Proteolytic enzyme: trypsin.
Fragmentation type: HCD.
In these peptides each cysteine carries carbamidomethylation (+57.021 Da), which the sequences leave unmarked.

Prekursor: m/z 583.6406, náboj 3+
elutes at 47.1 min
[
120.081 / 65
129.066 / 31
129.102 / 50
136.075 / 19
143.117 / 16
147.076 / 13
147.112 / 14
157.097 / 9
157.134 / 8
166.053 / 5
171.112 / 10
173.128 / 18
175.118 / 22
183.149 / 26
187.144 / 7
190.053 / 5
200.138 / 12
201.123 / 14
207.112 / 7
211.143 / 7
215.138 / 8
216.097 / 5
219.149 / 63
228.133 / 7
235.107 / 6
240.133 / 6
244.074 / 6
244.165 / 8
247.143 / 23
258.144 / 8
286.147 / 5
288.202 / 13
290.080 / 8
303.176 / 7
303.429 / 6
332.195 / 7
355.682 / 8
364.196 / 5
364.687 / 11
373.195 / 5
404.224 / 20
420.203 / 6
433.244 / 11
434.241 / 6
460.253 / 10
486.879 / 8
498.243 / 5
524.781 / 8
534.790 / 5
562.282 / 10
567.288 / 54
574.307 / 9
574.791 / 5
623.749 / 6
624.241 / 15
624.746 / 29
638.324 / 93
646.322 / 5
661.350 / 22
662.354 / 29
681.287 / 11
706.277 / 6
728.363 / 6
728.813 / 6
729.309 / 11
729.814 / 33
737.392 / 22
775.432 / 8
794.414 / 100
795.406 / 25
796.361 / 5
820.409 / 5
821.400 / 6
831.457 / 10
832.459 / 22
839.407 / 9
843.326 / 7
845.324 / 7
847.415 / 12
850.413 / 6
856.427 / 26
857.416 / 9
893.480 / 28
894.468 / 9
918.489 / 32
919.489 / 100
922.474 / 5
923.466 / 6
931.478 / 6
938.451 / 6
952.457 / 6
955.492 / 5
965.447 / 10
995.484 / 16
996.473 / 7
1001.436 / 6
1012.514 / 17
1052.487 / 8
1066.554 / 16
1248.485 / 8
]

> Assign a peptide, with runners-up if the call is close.
1) AKVNNNSQVGVAYTQR | firm, 99%

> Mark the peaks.
136.075: imm. Y
175.118: y1
200.138: b2
228.133: internal GVA
286.147: y2-NH3
303.176: y2
355.682: b7-H2O++
364.687: b7++
404.224: y3
420.203: b8-NH3++
498.243: b10-NH3++
567.288: y4
638.324: y5
728.363: b7
737.392: y6
794.414: y7
856.427: b8
893.480: y8
955.492: b9
995.484: b10-NH3
1012.514: b10

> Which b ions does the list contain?
b2, b7, b8, b9 and b10.

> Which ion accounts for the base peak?
m/z 794.414 is due to y7, that is, the last 7 residues (GVAYTQR), charge 1+.

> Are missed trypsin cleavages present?
1 missed: after K2.